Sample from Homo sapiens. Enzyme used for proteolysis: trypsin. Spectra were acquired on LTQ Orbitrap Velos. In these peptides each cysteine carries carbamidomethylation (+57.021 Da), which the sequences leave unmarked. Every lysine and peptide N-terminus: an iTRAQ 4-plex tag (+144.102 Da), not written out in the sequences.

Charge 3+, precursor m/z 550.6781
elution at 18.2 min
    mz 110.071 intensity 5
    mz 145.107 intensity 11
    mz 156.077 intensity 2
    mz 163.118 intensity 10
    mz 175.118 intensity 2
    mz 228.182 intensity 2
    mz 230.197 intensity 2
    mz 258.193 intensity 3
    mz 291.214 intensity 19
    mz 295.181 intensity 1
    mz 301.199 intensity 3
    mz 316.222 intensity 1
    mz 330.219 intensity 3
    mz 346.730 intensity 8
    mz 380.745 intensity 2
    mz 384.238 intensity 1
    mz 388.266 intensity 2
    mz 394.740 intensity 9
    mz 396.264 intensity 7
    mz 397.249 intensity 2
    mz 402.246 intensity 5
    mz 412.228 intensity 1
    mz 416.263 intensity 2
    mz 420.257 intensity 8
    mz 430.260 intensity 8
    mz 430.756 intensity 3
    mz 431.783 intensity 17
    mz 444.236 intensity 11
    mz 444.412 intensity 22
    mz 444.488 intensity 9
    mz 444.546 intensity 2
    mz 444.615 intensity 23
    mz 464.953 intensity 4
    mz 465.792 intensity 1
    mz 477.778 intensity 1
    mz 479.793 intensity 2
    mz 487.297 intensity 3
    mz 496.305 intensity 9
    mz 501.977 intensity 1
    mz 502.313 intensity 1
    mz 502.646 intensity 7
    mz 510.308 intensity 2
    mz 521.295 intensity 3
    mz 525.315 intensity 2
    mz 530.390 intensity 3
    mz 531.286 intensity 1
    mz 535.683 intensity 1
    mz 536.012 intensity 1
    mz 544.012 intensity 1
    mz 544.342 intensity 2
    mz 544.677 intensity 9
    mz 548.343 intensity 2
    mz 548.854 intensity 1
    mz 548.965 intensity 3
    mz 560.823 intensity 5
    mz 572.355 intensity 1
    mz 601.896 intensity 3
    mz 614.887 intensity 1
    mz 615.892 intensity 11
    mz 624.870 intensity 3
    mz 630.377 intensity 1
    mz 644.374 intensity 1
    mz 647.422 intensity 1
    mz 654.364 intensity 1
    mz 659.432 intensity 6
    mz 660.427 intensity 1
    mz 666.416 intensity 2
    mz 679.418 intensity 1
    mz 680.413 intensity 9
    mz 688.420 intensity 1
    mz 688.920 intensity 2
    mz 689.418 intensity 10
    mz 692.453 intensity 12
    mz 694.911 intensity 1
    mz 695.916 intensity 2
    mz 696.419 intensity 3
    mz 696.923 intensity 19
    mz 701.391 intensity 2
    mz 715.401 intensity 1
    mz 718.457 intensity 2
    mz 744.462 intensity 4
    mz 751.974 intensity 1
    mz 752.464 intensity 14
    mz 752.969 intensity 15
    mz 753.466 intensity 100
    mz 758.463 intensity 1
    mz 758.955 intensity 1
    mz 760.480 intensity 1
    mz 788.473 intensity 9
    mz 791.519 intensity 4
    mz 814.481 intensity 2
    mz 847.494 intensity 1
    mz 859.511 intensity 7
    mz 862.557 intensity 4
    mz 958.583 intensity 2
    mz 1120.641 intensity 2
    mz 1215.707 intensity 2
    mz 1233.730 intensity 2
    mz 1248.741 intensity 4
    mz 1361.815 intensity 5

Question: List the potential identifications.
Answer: IKEEAVKEK
P(correct): 0.99

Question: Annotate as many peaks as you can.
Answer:
y1: 291.214
y2: 420.257
y3: 692.453
y3 2+: 346.730
y4: 791.519
y4 2+: 396.264
y5: 862.557
y5 2+: 431.783
y6 2+: 496.305
y7: 1120.641
y7 2+: 560.823
y8 2+: 696.923
y8 3+: 464.953
b1: 258.193
b2: 530.390
b3: 659.432
b3 2+: 330.219
b4: 788.473
b4 2+: 394.740
b5: 859.511
b5 2+: 430.260
b6: 958.583
b6 2+: 479.793
b7 2+: 615.892
b8 2+: 680.413
y2-H2O: 402.246
y6-H2O 2+: 487.297
a1: 230.197
a4: 760.480
prec-H2O 3+: 544.677
KEE internal: 531.286
EAVK internal: 572.355
whole tag: 145.107